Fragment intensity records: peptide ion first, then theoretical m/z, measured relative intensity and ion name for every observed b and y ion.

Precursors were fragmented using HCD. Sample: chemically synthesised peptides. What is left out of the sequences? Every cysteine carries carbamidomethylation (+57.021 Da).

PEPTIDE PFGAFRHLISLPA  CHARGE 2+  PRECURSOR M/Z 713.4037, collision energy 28
<pre>
1239.70 500 "b11"
1181.68 60 "y11"
1126.62 80 "b10"
1053.62 20 "y9"
1039.58 110 "b9"
926.50 70 "b8"
906.55 10 "y8"
813.42 40 "b7"
676.36 20 "b6"
668.88 70 "b12++"
620.35 360 "b11++"
591.34 30 "y11++"
563.81 579 "b10++"
520.30 260 "b9++"
463.75 190 "b8++"
407.21 20 "b7++"
387.22 10 "y4"
373.19 20 "b4"
300.19 70 "y3"
245.13 40 "b2"
187.11 999 "y2"
</pre>

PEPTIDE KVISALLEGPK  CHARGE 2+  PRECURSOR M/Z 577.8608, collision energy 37
<pre>
1026.62 287 "y10"
1008.61 14 "b10"
927.55 999 "y9"
814.47 657 "y8"
727.43 192 "y7"
656.40 151 "y6"
612.41 27 "b6"
543.31 233 "y5"
499.32 14 "b5"
430.23 274 "y4"
341.25 82 "b3"
301.19 616 "y3"
272.16 137 "y5++"
244.17 151 "y2"
228.17 123 "b2"
147.11 41 "y1"
</pre>

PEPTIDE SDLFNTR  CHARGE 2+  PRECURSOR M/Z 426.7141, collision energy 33
<pre>
765.39 110 "y6"
650.36 579 "y5"
537.28 999 "y4"
390.21 490 "y3"
316.15 50 "b3"
276.17 100 "y2"
203.07 270 "b2"
175.12 270 "y1"
</pre>

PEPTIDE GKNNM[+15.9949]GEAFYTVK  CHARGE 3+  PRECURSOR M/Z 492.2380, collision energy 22
<pre>
965.41 30 "b9"
914.46 160 "y8"
857.44 90 "y7"
818.35 130 "b8"
747.31 170 "b7"
728.40 999 "y6"
657.36 589 "y5"
645.30 40 "y11++"
618.27 60 "b6"
588.27 20 "y10++"
564.74 10 "b10++"
561.24 70 "b5"
531.25 30 "y9++"
510.29 490 "y4"
483.21 50 "b9++"
457.73 20 "y8++"
414.21 50 "b4"
409.68 140 "b8++"
374.16 310 "b7++"
364.70 150 "y6++"
347.23 150 "y3"
329.18 180 "y5++"
309.64 50 "b6++"
300.17 10 "b3"
281.13 150 "b5++"
255.65 40 "y4++"
246.18 50 "y2"
186.12 100 "b2"
147.11 60 "y1"
</pre>

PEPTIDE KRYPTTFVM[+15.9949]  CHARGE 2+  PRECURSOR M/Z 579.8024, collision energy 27
<pre>
1030.50 40 "y8"
993.55 789 "b8"
894.48 619 "b7"
874.40 50 "y7"
747.41 130 "b6"
711.34 40 "y6"
646.37 40 "b5"
513.24 20 "y4"
497.28 679 "b8++"
447.75 330 "b7++"
412.19 60 "y3"
285.20 50 "b2"
265.12 539 "y2"
166.05 999 "y1"
</pre>

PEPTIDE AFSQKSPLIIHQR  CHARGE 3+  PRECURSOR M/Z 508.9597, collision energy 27
<pre>
1085.64 36 "b10"
972.55 250 "b9"
963.57 143 "y8"
876.54 214 "y7"
859.47 535 "b8"
779.49 71 "y6"
727.42 71 "y12++"
666.40 464 "y5"
653.88 928 "y11++"
649.33 143 "b6"
610.37 71 "y10++"
562.30 71 "b5"
553.32 999 "y4"
546.34 321 "y9++"
486.78 71 "b9++"
482.29 250 "y8++"
440.24 928 "y3"
438.77 107 "y7++"
434.20 36 "b4"
430.24 107 "b8++"
373.70 143 "b7++"
333.71 214 "y5++"
306.14 71 "b3"
303.18 178 "y2"
277.16 321 "y4++"
220.62 250 "y3++"
219.11 321 "b2"
175.12 107 "y1"
</pre>

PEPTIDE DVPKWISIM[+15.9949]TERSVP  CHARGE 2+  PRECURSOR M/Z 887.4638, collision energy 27
<pre>
1559.83 20 "y13"
1462.77 30 "y12"
1334.68 260 "y11"
1316.66 20 "b11"
1148.60 290 "y10"
1035.51 360 "y9"
948.48 60 "y8"
835.40 80 "y7"
829.93 959 "b14++"
780.42 999 "y13++"
739.41 110 "b6"
736.88 40 "b12++"
731.89 30 "y12++"
688.36 40 "y6"
626.33 150 "b5"
587.31 20 "y5"
458.27 50 "y4"
440.25 20 "b4"
312.16 20 "b3"
215.10 30 "b2"
116.07 40 "y1"
</pre>

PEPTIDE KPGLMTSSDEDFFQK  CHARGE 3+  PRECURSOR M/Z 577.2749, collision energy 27
<pre>
1308.58 50 "b12"
1161.51 170 "b11"
1102.47 130 "y9"
1046.48 30 "b10"
1015.44 320 "y8"
928.40 589 "y7"
917.44 480 "b9"
813.38 719 "y6"
802.41 230 "b8"
715.38 500 "b7"
684.34 999 "y5"
654.79 40 "b12++"
628.35 410 "b6"
581.26 140 "b11++"
569.31 539 "y4"
527.30 380 "b5"
523.74 50 "b10++"
508.22 100 "y8++"
464.71 90 "y7++"
459.22 180 "b9++"
422.24 440 "y3"
396.26 230 "b4"
342.67 30 "y5++"
314.68 40 "b6++"
285.16 50 "y4++"
275.17 230 "y2"
226.15 90 "b2"
147.11 290 "y1"
</pre>

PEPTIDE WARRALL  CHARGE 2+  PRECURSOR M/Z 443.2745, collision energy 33
<pre>
699.46 95 "y6"
472.32 333 "y4"
414.22 71 "b3"
377.73 428 "b6++"
350.23 285 "y6++"
321.19 500 "b5++"
314.72 143 "y5++"
285.67 738 "b4++"
258.12 166 "b2"
245.19 262 "y2"
132.10 999 "y1"
</pre>

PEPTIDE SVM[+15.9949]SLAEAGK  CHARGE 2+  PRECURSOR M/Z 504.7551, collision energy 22
<pre>
822.40 999 "y8"
805.38 30 "b8"
734.34 20 "b7"
675.37 440 "y7"
605.30 20 "b6"
588.34 90 "y6"
534.26 40 "b5"
475.25 260 "y5"
461.24 90 "y9++"
421.18 50 "b4"
411.70 959 "y8++"
404.21 70 "y4"
334.14 150 "b3"
275.17 80 "y3"
204.13 60 "y2"
187.11 519 "b2"
147.11 70 "y1"
</pre>

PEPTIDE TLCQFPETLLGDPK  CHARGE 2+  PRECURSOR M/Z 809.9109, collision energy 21
<pre>
1404.68 60 "y12"
1375.66 120 "b12"
1244.65 190 "y11"
1116.59 410 "y10"
969.53 999 "y9"
759.39 70 "y13++"
702.85 739 "y12++"
650.30 300 "b5"
529.30 100 "y5"
503.23 150 "b4"
416.21 150 "y4"
375.17 120 "b3"
244.17 350 "y2"
215.14 160 "b2"
</pre>

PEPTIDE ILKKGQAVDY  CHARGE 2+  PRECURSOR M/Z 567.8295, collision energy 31
<pre>
1021.57 120 "y9"
953.58 110 "b9"
908.48 470 "y8"
838.55 300 "b8"
780.39 170 "y7"
739.48 140 "b7"
668.45 80 "b6"
652.29 20 "y6"
540.39 20 "b5"
511.29 320 "y9++"
483.37 40 "b4"
477.29 999 "b9++"
467.21 20 "y4"
454.75 160 "y8++"
419.78 180 "b8++"
396.18 40 "y3"
370.24 50 "b7++"
355.27 20 "b3"
297.11 829 "y2"
227.18 320 "b2"
182.08 420 "y1"
</pre>

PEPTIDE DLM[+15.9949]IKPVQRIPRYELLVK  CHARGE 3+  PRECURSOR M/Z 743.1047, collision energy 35
<pre>
1130.69 30 "y9"
1041.10 80 "b17++"
1017.61 50 "y8"
1000.10 80 "y16++"
991.57 190 "b16++"
935.02 100 "b15++"
926.58 420 "y15++"
920.56 20 "y7"
878.48 80 "b14++"
870.04 470 "y14++"
805.99 969 "y13++"
764.46 20 "y6"
757.46 20 "y12++"
732.43 60 "b12++"
707.93 10 "y11++"
549.31 20 "b9++"
489.24 20 "b4"
472.35 40 "y4"
376.15 470 "b3"
359.27 50 "y3"
246.18 390 "y2"
229.12 500 "b2"
147.11 999 "y1"
</pre>

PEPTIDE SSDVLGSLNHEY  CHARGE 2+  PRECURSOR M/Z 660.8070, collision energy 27
<pre>
1146.54 100 "y10"
1139.53 10 "b11"
1031.52 90 "y9"
932.45 689 "y8"
819.36 999 "y7"
762.34 160 "y6"
675.31 70 "y5"
646.30 10 "b7"
562.23 110 "y4"
559.27 20 "b6"
502.25 110 "b5"
466.73 30 "y8++"
448.18 130 "y3"
389.17 420 "b4"
290.10 669 "b3"
182.08 40 "y1"
175.07 60 "b2"
</pre>